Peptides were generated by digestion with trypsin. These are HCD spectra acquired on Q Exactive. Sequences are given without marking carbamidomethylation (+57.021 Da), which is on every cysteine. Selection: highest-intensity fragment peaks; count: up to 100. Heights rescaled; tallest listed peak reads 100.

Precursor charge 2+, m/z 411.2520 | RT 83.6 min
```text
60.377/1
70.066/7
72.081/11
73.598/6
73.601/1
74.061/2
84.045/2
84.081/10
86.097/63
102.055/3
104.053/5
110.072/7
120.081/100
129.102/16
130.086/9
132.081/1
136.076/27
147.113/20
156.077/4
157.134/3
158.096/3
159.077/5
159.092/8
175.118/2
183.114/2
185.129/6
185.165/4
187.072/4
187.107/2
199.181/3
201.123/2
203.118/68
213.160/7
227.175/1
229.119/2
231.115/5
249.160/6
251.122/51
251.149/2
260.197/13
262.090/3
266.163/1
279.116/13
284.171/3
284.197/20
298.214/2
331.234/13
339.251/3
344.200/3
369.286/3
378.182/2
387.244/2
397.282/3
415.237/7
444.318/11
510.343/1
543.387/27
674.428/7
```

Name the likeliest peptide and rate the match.
- FMVIAIK | 99%

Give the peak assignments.
72.081 -> Imm-V, 84.081 -> Imm-K-NH3, 86.097 -> Imm-L/I, 104.053 -> Imm-M, 120.081 -> Imm-F, 129.102 -> y1-H2O, 130.086 -> y1-NH3, 147.113 -> y1, 157.134 -> int(IA-CO), 185.129 -> int(IA), 185.165 -> int(VI-CO), 213.160 -> int(VI), 231.115 -> int(MV), 251.122 -> a2, 260.197 -> y2, 279.116 -> b2, 284.197 -> int(VIA), 298.214 -> int(IAI), 331.234 -> y3, 344.200 -> int(MVI), 378.182 -> b3, 397.282 -> int(VIAI), 415.237 -> int(MVIA), 444.318 -> y4, 543.387 -> y5, 674.428 -> y6

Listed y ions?
y1, y2, y3, y4, y5 and y6.

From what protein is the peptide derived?
DNA primase (NEMVEDRAFT_v1g170128, A7SFT3), residues 144 to 150.